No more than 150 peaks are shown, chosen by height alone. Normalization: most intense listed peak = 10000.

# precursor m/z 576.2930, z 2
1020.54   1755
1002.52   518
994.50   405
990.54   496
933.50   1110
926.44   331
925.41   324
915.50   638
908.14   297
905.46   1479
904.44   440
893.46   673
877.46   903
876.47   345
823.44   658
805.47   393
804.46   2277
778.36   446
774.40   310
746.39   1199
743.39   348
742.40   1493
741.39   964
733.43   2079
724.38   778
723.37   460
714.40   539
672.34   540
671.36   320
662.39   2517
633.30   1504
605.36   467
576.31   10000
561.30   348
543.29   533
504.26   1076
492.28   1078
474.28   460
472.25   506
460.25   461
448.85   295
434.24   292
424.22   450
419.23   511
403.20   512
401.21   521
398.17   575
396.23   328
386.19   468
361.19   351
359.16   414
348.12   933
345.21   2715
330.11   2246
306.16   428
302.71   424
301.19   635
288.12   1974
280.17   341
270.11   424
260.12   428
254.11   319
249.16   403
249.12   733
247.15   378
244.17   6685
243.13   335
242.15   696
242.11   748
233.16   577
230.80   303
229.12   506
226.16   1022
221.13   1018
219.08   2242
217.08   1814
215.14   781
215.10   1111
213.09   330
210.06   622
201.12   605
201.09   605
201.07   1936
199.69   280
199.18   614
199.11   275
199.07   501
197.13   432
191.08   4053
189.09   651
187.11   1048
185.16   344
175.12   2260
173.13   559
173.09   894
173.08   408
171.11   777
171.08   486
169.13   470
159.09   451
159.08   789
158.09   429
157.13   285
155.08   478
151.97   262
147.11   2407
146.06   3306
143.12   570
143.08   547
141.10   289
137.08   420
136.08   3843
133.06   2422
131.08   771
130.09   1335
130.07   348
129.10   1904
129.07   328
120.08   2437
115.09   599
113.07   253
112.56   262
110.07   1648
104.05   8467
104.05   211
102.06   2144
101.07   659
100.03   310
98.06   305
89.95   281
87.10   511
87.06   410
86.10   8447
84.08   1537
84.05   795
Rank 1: MSEAAGLFTPK, near certain, 99%
PTMs: none; Calculated mass: 1150.5692 Da; Precursor mass error: +1.9 ppm; Protein match: 3-dehydrosphinganine reductase (CELE_Y37E11AM.3, U4PBL3); Location: 246-256; Taxon: Caenorhabditis elegans
Assigned peaks: 84.05 (E-H2O immonium) | 84.08 (K-NH3 immonium) | 86.10 (L/I immonium) | 87.10 (L/I immonium isotope) | 101.07 (AG-CO internal) | 102.06 (E immonium) | 104.05 (M immonium) | 115.09 (AA-CO internal) | 120.08 (F immonium) | 129.07 (AG internal) | 129.10 (y1-H2O) | 130.09 (y1-NH3) | 143.08 (AA internal) | 143.12 (GL-CO internal) | 147.11 (y1) | 171.11 (GL internal) | 173.09 (EA-CO internal) | 189.09 (SE-CO internal) | 191.08 (a2) | 199.07 (SE-H2O internal) | 199.11 (TP internal) | 201.07 (b2-H2O) | 201.09 (EA internal) | 217.08 (SE internal) | 219.08 (b2) | 221.13 (FT-CO internal) | 226.16 (y2-H2O) | 242.15 (AGL internal) | 244.17 (y2) | 249.12 (FT internal) | 270.11 (SEA-H2O internal) | 288.12 (SEA internal) | 330.11 (b3-H2O) | 345.21 (y3) | 348.12 (b3) | 359.16 (SEAA internal) | 474.28 (y4-H2O) | 492.28 (y4) | 605.36 (y5) | 662.39 (y6) | 733.43 (y7) | 804.46 (y8) | 805.47 (y8 isotope) | 915.50 (y9-H2O) | 933.50 (y9) | 1002.52 (y10-H2O) | 1020.54 (y10)

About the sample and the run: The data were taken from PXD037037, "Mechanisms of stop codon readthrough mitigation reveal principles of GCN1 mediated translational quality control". Species in the dataset: Caenorhabditis elegans and Homo sapiens. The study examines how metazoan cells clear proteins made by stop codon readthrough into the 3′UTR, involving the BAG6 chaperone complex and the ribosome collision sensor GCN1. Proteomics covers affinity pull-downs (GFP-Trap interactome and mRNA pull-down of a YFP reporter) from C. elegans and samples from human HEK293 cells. For digestion, trypsin was used. These are HCD spectra acquired on Q Exactive HF.